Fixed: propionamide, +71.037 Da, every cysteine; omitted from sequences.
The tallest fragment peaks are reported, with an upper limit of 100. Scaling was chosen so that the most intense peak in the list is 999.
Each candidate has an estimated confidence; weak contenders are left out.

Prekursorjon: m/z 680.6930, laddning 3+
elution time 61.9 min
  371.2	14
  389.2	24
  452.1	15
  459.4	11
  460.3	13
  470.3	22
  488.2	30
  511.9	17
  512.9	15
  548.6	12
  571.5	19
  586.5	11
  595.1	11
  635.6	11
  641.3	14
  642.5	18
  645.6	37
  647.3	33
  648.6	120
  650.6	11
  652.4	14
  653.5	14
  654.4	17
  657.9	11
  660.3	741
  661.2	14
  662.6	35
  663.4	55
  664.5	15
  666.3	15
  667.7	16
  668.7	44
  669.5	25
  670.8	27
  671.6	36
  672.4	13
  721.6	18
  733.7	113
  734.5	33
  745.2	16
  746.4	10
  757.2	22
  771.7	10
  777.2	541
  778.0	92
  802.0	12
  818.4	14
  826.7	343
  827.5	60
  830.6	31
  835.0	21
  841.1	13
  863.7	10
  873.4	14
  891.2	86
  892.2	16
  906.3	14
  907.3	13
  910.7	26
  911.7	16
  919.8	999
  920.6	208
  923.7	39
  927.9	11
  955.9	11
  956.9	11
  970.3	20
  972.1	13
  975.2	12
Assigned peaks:
y13 2+: 733.7
y14 2+ +S: 777.2
y15 2+ +V: 826.7
y16 2+ +E: 891.2
y17 2+ +G: 919.8
b4: 389.2
b5 +V: 488.2
b16 2+: 830.6
b5-H2O: 470.3
a7: 660.3
Shortlist:
- TTGEVSLPINASFDKVFSK	fairly high
Modifications: none; Chemical formula: C92H146N22O30; Precursor error: -0.2 ppm; Bond coverage: 6 of 18; Measured neutral mass: 2039.057 Da; Order not fixed by the main ion series: L7-V16, F17-K19

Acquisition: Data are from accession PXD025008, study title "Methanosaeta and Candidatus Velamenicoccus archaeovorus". Sample details: run type: fraction series; organism: Methanosaeta and Candidatus Velamenicoccus archaeovorus (enrichment culture); material: cells; medium: methanogenic medium with limonene as carbon source; extract: 10 000 S pellet (10kS cells); fraction: gel slice 02. The digesting enzyme was trypsin. Mass spectrometer: LTQ Orbitrap Velos. Fragmentation method: CID. MS2 resolution: low (0.5 m/z tolerance).